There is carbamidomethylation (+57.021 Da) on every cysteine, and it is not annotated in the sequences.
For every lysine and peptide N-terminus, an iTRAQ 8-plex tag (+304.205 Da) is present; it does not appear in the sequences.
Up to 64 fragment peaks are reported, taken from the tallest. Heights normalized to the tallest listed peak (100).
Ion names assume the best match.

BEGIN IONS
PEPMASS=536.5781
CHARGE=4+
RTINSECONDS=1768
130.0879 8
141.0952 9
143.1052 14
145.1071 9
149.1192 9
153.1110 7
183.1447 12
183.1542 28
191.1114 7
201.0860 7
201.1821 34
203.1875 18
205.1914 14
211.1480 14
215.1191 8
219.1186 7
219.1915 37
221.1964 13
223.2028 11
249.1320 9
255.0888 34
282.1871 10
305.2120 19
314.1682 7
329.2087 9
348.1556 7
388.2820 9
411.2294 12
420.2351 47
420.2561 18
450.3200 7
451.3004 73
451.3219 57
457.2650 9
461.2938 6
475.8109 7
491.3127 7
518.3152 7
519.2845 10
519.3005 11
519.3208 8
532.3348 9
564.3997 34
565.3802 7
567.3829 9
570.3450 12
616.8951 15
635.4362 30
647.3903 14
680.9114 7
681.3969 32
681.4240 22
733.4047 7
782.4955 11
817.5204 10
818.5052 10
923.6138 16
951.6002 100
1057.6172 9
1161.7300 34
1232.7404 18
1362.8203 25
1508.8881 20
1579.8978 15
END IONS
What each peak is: {"305.2120": "whole tag", "314.1682": "int IAE", "348.1556": "int AEF", "420.2351": "b1", "451.3219": "y1", "491.3127": "a2", "519.3005": "b2", "532.3348": "precursor-NH3⁴⁺", "564.3997": "y2", "616.8951": "b6²⁺", "635.4362": "y3", "681.4240": "b7²⁺", "782.4955": "y4", "923.6138": "a3", "951.6002": "b3", "1161.7300": "b5", "1508.8881": "b8"}
Candidate: DVKPIAEFALK
Match confidence: 0.99
Alternative assignments: none
Calculated mass: 2142.3181 Da | Matched intensity: 40% | Backbone bonds with an ion: 9 of 10 | Residues whose order the peaks leave open: P4-I5

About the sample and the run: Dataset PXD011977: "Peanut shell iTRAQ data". Source species: Arachis hypogaea. Sample conditions: run type: fraction series; material: shell; extract: high-pH reversed-phase peptide fraction; itraq channels: mixed treatment conditions. Cleavage enzyme: trypsin. Acquisition was done on TripleTOF 5600.